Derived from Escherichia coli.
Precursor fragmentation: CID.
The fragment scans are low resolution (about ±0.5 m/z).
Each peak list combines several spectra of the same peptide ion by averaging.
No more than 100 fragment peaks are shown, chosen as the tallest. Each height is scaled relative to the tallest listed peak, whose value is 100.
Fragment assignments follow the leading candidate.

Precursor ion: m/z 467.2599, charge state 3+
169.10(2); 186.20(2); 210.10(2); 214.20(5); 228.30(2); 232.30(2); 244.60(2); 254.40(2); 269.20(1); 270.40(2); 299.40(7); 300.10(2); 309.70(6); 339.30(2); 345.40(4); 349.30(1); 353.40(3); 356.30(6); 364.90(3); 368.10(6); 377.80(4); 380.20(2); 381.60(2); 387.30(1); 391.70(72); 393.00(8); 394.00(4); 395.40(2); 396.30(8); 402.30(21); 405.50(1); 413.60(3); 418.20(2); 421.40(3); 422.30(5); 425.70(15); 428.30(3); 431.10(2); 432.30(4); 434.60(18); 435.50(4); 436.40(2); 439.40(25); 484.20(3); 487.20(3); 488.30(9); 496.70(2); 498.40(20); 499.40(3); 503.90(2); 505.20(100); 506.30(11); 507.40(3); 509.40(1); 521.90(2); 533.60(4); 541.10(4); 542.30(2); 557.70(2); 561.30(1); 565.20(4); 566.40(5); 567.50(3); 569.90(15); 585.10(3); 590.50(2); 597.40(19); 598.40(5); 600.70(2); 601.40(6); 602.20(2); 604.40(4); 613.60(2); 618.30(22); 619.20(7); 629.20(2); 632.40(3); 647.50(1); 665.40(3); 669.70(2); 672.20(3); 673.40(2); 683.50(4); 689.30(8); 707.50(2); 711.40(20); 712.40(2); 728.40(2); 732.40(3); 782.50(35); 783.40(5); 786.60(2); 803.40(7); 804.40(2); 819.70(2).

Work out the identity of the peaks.
505.20 y4, 618.30 y5, 689.30 y6, 803.40 y7, 402.30 y7^2, 498.40 b4, 597.40 b5, 711.40 b6, 782.50 b7, 391.70 b7^2, 569.90 b10^2, 487.20 y4-H2O, 488.30 y4-NH3, 439.40 b8-H2O^2, 499.40 b4 iso1, 506.30 y4 iso1, 598.40 b5 iso1, 619.20 y5 iso1, 712.40 b6 iso1, 783.40 b7 iso1, 804.40 y7 iso1

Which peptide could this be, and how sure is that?
  RDILVNALNESR	0.99

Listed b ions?
b4, b5, b6, b7 and b10.

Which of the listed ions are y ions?
y4, y5, y6 and y7.

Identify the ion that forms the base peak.
The peak at m/z 505.20 is y4: the last 4 residues (NESR), charge 1+.